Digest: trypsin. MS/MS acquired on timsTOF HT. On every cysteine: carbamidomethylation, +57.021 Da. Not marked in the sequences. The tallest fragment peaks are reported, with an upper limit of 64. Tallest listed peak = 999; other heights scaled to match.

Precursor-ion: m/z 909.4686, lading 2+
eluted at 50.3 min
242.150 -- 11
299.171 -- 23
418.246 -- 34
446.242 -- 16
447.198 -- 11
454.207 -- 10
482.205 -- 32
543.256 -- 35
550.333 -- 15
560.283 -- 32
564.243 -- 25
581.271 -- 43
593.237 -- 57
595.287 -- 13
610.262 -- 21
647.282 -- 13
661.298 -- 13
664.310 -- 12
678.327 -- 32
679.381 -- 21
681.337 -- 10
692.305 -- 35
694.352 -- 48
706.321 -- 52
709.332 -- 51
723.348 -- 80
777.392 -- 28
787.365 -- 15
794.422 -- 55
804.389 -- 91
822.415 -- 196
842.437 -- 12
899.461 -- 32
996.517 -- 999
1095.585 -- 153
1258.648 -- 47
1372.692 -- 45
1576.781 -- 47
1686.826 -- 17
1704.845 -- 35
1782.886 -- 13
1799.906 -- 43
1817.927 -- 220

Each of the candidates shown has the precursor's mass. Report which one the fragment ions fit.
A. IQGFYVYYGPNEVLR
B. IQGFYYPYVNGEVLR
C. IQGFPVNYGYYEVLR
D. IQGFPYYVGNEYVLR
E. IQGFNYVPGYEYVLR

Candidate E.

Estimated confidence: very high, 99%
Ions assigned: 996.517 y8 | 1817.927 prec | 822.415 b7 | 1095.585 y9 | 723.348 b6 | 794.422 a7 | 706.321 b6-NH3 | 1258.648 y10 | 1576.781 y13 | 1372.692 y11 | 543.256 b5-NH3 | 1704.845 y14 | 418.246 a4 | 482.205 internal-GFNY | 560.283 b5 | 899.461 y7 | 299.171 b3 | 679.381 y5 | 1686.826 y14-H2O | 446.242 b4 | 550.333 y4 | 842.437 y6 | 242.150 b2 | 447.198 internal-QGFN